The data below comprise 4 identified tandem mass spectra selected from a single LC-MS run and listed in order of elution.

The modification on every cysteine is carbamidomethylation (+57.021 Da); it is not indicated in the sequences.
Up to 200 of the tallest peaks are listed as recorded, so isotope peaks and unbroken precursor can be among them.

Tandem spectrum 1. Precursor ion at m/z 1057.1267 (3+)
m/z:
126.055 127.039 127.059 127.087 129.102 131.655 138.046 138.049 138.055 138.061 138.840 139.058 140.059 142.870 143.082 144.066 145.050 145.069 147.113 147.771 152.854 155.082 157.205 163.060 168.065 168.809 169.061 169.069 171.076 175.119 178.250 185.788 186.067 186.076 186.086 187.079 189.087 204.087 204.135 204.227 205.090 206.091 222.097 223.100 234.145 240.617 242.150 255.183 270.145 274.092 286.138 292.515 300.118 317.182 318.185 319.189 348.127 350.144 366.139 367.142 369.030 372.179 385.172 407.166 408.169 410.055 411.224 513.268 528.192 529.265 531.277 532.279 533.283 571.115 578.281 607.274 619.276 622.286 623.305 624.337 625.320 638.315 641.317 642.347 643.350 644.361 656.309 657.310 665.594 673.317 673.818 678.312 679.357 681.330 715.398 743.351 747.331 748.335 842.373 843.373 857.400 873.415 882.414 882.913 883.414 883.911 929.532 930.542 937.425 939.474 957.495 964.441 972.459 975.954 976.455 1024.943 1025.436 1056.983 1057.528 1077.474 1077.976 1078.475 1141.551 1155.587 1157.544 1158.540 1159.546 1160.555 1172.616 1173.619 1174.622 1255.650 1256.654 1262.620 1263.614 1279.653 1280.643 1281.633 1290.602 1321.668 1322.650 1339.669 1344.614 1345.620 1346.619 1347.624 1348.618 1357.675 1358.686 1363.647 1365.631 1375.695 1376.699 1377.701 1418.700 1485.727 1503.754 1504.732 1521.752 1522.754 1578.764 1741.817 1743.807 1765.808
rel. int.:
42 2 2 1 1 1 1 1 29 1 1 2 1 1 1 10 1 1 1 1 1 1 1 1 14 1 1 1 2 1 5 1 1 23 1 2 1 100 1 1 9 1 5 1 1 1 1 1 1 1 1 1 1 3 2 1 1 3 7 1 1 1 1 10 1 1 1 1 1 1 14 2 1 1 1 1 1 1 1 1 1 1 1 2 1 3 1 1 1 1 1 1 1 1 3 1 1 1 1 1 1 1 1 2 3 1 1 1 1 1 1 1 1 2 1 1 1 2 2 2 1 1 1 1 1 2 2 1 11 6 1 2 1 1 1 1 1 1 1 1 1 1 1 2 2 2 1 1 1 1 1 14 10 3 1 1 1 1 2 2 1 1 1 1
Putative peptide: NETLALPAESK with an N-glycan of about 1997 Da, composition not settled - fairly confident
Fragment annotation: 531.28 (y(5)), 644.36 (y(6)), 715.40 (y(7)), 929.53 (y(9)), 642.35 (b(6)), 129.10 (y(1)-18), 138.06 (oxonium HexNAc fragment), 144.07 (oxonium HexNAc fragment), 168.07 (oxonium HexNAc-2H2O), 186.08 (oxonium HexNAc-H2O), 204.09 (oxonium HexNAc), 366.14 (oxonium HexHexNAc), 528.19 (oxonium Hex2HexNAc), 1172.62 (Y0), 1375.70 (Y1), 1521.75 (Y1+Fuc), 385.17 (internal PAES), 411.22 (internal LPAE), 139.06 (oxonium HexNAc fragment 13C), 145.07 (oxonium HexNAc fragment 13C), 169.07 (oxonium HexNAc-2H2O 13C), 187.08 (oxonium HexNAc-H2O 13C), 205.09 (oxonium HexNAc 13C), 206.09 (oxonium HexNAc 13C2), 367.14 (oxonium HexHexNAc 13C), 532.28 (y(5) 13C), 533.28 (y(5) 13C2), 643.35 (b(6) 13C), 930.54 (y(9) 13C), 1173.62 (Y0 13C), 1174.62 (Y0 13C2), 1376.70 (Y1 13C), 1377.70 (Y1 13C2), 1522.75 (Y1+Fuc 13C)

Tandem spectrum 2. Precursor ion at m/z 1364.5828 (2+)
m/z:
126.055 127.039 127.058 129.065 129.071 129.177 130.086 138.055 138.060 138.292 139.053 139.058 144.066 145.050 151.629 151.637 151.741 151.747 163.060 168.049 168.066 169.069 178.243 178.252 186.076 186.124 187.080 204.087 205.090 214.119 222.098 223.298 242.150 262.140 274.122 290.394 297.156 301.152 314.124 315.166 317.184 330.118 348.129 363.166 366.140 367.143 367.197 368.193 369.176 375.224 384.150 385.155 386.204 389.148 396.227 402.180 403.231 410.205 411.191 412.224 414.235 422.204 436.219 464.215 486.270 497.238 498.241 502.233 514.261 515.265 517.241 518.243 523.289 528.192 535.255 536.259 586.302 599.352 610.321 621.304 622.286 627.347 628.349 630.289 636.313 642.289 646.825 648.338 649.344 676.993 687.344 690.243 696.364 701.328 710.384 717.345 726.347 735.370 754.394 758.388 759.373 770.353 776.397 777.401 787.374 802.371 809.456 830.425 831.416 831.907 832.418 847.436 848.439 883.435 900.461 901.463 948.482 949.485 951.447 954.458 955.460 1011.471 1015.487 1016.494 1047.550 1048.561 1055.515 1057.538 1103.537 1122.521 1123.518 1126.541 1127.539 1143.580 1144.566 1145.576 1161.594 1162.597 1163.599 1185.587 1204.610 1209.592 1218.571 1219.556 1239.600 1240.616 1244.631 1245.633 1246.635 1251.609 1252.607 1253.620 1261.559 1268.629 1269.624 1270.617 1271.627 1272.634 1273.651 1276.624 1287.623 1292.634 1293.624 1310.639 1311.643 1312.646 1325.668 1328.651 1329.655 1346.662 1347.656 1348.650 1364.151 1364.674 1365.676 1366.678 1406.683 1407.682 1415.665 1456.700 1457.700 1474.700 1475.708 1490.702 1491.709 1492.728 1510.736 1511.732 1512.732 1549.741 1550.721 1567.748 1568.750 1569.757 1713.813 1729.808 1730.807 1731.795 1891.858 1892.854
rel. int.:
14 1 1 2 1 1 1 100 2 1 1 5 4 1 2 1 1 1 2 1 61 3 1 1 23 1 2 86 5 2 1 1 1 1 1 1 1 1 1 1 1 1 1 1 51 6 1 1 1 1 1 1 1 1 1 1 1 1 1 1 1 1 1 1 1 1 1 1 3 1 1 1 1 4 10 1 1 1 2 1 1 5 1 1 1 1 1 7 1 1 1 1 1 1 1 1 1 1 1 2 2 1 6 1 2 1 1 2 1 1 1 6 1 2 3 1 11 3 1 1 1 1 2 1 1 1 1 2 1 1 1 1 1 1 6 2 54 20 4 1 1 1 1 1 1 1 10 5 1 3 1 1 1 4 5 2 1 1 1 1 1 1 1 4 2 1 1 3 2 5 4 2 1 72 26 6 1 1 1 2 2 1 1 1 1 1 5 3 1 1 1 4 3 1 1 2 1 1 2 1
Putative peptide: N[Glycan:HexNAc3Hex5Fuc1]VTAQICIDK selected as M+1 - fairly confident
Fragment annotation: 262.14 (y(2)), 535.26 (y(4)), 648.34 (y(5)), 776.40 (y(6)), 847.44 (y(7)), 948.48 (y(8)), 1047.55 (y(9)), 214.12 (b(2)), 386.20 (b(4)), 514.26 (b(5)), 627.35 (b(6)), 787.37 (b(7)), 900.46 (b(8)), 1015.49 (b(9)), 517.24 (y(4)-18), 758.39 (y(6)-18), 759.37 (y(6)-17), 368.19 (b(4)-18), 497.24 (b(5)-17), 610.32 (b(6)-17), 770.35 (b(7)-17), 883.44 (b(8)-17), 486.27 (a(5)), 599.35 (a(6)), 138.06 (oxonium HexNAc fragment), 144.07 (oxonium HexNAc fragment), 168.07 (oxonium HexNAc-2H2O), 186.08 (oxonium HexNAc-H2O), 204.09 (oxonium HexNAc), 366.14 (oxonium HexHexNAc), 528.19 (oxonium Hex2HexNAc), 1161.59 (Y0), 1510.74 (Y1+Fuc), 1567.75 (Y2), 1729.81 (Y3), 1891.86 (Y4), 242.15 (internal QI), 274.12 (internal IC), 301.15 (internal TAQ), 389.15 (internal CID), 402.18 (internal QIC), 414.24 (internal TAQI), 502.23 (internal ICID), 515.27 (internal QICI), 169.07 (oxonium HexNAc-2H2O 13C), 187.08 (oxonium HexNAc-H2O 13C), 205.09 (oxonium HexNAc 13C), 367.14 (oxonium HexHexNAc 13C), 498.24 (b(5)-17 13C), 518.24 (y(4)-18 13C), 536.26 (y(4) 13C), 628.35 (b(6) 13C), 649.34 (y(5) 13C), 777.40 (y(6) 13C), 848.44 (y(7) 13C), 901.46 (b(8) 13C), 949.49 (y(8) 13C), 1016.49 (b(9) 13C), 1048.56 (y(9) 13C), 1162.60 (Y0 13C), 1163.60 (Y0 13C2), 1511.73 (Y1+Fuc 13C), 1512.73 (Y1+Fuc 13C2), 1568.75 (Y2 13C), 1569.76 (Y2 13C2), 1730.81 (Y3 13C), 1892.85 (Y4 13C)

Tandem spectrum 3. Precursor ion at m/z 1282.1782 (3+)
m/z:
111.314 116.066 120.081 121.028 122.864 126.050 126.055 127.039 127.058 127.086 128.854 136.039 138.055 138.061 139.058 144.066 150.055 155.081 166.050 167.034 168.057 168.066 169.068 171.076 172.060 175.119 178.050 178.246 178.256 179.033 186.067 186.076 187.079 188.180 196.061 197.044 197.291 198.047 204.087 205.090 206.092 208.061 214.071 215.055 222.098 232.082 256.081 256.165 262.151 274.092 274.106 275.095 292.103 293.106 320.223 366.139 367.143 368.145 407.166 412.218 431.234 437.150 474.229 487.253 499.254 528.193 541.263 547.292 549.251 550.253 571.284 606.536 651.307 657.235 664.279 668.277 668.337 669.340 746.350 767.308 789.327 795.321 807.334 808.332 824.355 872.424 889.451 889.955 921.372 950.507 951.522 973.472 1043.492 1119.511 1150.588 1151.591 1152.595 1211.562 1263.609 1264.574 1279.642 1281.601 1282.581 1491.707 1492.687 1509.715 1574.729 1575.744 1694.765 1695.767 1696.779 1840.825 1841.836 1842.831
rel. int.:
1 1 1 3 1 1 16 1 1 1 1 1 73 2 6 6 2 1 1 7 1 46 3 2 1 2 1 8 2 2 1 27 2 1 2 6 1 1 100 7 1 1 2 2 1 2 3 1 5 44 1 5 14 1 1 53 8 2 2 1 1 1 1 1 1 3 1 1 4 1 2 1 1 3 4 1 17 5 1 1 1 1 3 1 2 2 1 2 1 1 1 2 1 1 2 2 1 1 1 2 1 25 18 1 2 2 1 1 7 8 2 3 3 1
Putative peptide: FEN[Glycan:HexNAc4Hex5Fuc1NeuAc2]QTGFPPPDSR selected as M+2 - fairly confident
Fragment annotation: 175.12 (y(1)), 262.15 (y(2)), 474.23 (y(4)), 571.28 (y(5)), 668.34 (y(6)), 872.42 (y(8)), 973.47 (y(9)), 824.36 (b(7)), 651.31 (y(6)-17), 807.33 (b(7)-17), 138.06 (oxonium HexNAc fragment), 144.07 (oxonium HexNAc fragment), 168.07 (oxonium HexNAc-2H2O), 186.08 (oxonium HexNAc-H2O), 204.09 (oxonium HexNAc), 274.09 (oxonium NeuAc-H2O), 292.10 (oxonium NeuAc), 366.14 (oxonium HexHexNAc), 528.19 (oxonium Hex2HexNAc), 657.24 (oxonium HexHexNAcNeuAc), 1694.77 (Y1), 1840.83 (Y1+Fuc), 139.06 (oxonium HexNAc fragment 13C), 169.07 (oxonium HexNAc-2H2O 13C), 187.08 (oxonium HexNAc-H2O 13C), 205.09 (oxonium HexNAc 13C), 206.09 (oxonium HexNAc 13C2), 275.10 (oxonium NeuAc-H2O 13C), 293.11 (oxonium NeuAc 13C), 367.14 (oxonium HexHexNAc 13C), 368.15 (oxonium HexHexNAc 13C2), 669.34 (y(6) 13C), 808.33 (b(7)-17 13C), 1695.77 (Y1 13C), 1696.78 (Y1 13C2), 1841.84 (Y1+Fuc 13C), 1842.83 (Y1+Fuc 13C2)

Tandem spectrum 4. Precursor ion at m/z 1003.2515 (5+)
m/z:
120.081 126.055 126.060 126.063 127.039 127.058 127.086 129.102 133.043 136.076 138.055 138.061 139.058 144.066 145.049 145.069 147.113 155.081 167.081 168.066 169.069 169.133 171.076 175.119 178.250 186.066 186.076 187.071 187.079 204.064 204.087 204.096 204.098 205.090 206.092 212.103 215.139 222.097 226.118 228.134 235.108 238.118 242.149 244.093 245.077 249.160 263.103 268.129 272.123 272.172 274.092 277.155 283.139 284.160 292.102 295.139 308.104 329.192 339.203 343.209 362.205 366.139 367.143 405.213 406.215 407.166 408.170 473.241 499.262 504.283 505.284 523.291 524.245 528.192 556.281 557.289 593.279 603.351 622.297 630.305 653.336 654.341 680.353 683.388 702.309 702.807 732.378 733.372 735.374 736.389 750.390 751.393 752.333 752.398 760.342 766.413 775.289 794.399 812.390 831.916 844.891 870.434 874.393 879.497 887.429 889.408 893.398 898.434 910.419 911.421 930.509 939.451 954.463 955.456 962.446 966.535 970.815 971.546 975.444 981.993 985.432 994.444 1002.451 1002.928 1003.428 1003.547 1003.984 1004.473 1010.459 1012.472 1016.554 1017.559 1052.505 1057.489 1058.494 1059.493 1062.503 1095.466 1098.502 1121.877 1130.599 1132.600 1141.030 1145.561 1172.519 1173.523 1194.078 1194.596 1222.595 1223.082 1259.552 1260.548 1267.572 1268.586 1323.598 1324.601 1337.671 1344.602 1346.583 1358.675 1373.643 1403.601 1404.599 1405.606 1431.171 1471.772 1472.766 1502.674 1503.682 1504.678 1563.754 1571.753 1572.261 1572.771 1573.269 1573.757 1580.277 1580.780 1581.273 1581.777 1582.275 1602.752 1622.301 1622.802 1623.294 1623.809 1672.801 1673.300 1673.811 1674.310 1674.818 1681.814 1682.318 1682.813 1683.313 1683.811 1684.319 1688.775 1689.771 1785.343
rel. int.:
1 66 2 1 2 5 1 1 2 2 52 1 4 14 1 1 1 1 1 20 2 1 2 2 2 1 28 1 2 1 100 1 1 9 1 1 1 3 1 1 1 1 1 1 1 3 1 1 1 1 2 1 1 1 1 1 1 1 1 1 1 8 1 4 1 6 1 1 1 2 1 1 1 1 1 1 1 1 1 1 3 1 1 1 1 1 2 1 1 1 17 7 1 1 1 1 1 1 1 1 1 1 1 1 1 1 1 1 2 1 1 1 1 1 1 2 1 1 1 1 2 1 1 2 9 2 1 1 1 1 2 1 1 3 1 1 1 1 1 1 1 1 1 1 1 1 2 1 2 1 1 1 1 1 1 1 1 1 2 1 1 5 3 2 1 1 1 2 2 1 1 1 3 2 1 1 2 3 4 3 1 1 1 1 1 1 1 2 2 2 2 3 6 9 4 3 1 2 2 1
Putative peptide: YIQVVYLHNNNISVVGSSDFCPPGHNTK carrying about 1851 Da of N-glycan of unsettled composition, taking the precursor as the M+2 isotope peak - fairly confident
Fragment annotation: 362.21 (y(3)), 499.26 (y(4)), 653.34 (y(6)), 750.39 (y(7)), 910.42 (y(8)), 1057.49 (y(9)), 1172.52 (y(10)), 1259.55 (y(11)), 1346.58 (y(12)), 1403.60 (y(13)), 1502.67 (y(14)), 1688.78 (y(16)), 277.16 (b(2)), 405.21 (b(3)), 504.28 (b(4)), 603.35 (b(5)), 766.41 (b(6)), 1016.55 (b(8)), 1471.77 (b(12)), 129.10 (y(1)-18), 732.38 (y(7)-18), 249.16 (a(2)), 138.06 (oxonium HexNAc fragment), 144.07 (oxonium HexNAc fragment), 168.07 (oxonium HexNAc-2H2O), 186.08 (oxonium HexNAc-H2O), 204.09 (oxonium HexNAc), 366.14 (oxonium HexHexNAc), 528.19 (oxonium Hex2HexNAc), 1580.28 (Y0^2), 1681.81 (Y1^2), 127.09 (internal PG-28), 155.08 (internal PG), 228.13 (internal QV), 235.11 (internal DF-28), 242.15 (internal IQ), 263.10 (internal DF), 308.10 (internal FC), 120.08 (F immonium), 133.04 (C(cam) immonium), 136.08 (Y immonium), 139.06 (oxonium HexNAc fragment 13C), 145.07 (oxonium HexNAc fragment 13C), 169.07 (oxonium HexNAc-2H2O 13C), 187.08 (oxonium HexNAc-H2O 13C), 205.09 (oxonium HexNAc 13C), 206.09 (oxonium HexNAc 13C2), 367.14 (oxonium HexHexNAc 13C), 406.22 (b(3) 13C), 505.28 (b(4) 13C), 654.34 (y(6) 13C), 751.39 (y(7) 13C), 752.40 (y(7) 13C2), 911.42 (y(8) 13C), 1017.56 (b(8) 13C), 1058.49 (y(9) 13C), 1059.49 (y(9) 13C2), 1173.52 (y(10) 13C), 1260.55 (y(11) 13C), 1404.60 (y(13) 13C), 1405.61 (y(13) 13C2), 1472.77 (b(12) 13C), 1503.68 (y(14) 13C), 1504.68 (y(14) 13C2), 1580.78 (Y0^2 13C), 1581.27 (Y0^2 13C2), 1581.78 (Y0^2 13C3), 1682.32 (Y1^2 13C), 1682.81 (Y1^2 13C2), 1683.31 (Y1^2 13C3), 1689.77 (y(16) 13C)

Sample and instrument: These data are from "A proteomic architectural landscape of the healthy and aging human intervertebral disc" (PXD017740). The sample was sourced from Homo sapiens. Spatial proteomics of human lumbar intervertebral discs from a young and an aged cadaver, sampling 11 locations (outer and inner annulus fibrosus, nucleus pulposus and transition zone) across three disc levels to build a reference proteome and describe age-related changes. Experimental condition: material: intervertebral disc; extract: 4M guanidine hydrochloride extract, tryptic peptides; fraction: high pH reversed-phase fraction 2. Proteolytic enzyme: trypsin. Mass spectrometer Orbitrap Fusion Lumos, fragmentation HCD.